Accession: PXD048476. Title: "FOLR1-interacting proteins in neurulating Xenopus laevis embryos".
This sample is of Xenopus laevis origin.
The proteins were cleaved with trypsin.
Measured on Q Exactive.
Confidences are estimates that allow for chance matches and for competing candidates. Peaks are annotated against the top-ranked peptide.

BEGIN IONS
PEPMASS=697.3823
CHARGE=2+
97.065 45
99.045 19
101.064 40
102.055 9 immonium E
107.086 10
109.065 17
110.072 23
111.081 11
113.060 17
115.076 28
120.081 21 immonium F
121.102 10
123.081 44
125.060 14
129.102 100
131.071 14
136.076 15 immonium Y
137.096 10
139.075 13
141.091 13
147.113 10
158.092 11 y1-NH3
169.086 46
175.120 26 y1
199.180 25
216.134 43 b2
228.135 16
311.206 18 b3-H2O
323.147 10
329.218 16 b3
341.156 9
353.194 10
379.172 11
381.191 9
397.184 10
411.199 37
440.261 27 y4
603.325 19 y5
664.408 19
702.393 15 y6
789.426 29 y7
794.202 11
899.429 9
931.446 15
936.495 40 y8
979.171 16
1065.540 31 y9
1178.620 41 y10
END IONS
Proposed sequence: SKLEFSVYPAPR (prob. 90%)
Elemental formula: C65H100N16O18
Theoretical neutral mass: 1392.7402 Da
Precursor mass error: +7.1 ppm
Backbone bonds with an ion: 8 of 11
Observed mass: 1392.750 Da
Order not fixed by the main ion series: S1-K2, P9-P11